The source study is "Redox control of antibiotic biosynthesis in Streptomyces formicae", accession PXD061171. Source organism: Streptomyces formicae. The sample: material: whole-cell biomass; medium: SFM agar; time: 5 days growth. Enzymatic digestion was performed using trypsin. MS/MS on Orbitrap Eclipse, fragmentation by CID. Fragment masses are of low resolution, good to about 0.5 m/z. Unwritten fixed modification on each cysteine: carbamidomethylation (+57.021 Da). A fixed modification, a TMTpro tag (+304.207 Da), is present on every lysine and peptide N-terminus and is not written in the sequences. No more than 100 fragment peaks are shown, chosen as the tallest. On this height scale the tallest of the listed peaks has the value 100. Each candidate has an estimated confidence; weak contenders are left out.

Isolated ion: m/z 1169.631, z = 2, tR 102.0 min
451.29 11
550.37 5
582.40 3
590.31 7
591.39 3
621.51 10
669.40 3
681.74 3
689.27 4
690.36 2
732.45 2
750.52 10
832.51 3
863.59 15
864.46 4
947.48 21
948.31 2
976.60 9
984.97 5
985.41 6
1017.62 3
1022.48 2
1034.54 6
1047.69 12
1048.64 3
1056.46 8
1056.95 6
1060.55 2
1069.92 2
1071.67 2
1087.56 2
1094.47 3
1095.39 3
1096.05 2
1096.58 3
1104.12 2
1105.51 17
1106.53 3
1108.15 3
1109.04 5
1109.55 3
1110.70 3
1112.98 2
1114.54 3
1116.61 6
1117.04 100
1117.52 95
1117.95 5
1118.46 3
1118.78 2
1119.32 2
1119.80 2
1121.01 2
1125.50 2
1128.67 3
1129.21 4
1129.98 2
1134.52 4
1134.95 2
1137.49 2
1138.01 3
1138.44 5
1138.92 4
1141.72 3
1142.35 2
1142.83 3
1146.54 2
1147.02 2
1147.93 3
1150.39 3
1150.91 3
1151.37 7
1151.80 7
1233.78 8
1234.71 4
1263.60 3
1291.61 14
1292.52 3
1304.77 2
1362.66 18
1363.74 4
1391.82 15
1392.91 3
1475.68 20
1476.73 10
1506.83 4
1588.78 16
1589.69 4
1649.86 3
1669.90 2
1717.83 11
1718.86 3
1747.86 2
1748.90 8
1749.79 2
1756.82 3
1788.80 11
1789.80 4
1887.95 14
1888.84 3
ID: GGYSYDSAWAIIEAVK - 99%
Explained intensity: 45%; Bond coverage: 13 of 15; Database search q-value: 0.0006; Measured neutral mass: 2337.247 Da; Specificity: one end was not made by the enzyme
Ion assignments:
ion	m/z
y1	451.29
y2	550.37
b3	582.40
y3	621.51
b4	669.40
y4-H2O	732.45
y4	750.52
b5	832.51
y5	863.59
y5 isotope	864.46
b6	947.48
b6 isotope	948.31
y6	976.60
b7	1034.54
y7	1047.69
y7 isotope	1048.64
b8-H2O	1087.56
b8	1105.51
b8 isotope	1106.53
y8	1233.78
y8 isotope	1234.71
a9	1263.60
b9	1291.61
b9 isotope	1292.52
y9	1304.77
b10	1362.66
b10 isotope	1363.74
y10	1391.82
y10 isotope	1392.91
b11	1475.68
b11 isotope	1476.73
y11	1506.83
b12	1588.78
b12 isotope	1589.69
y12	1669.90
b13	1717.83
b13 isotope	1718.86
b14	1788.80
b14 isotope	1789.80
b15	1887.95
b15 isotope	1888.84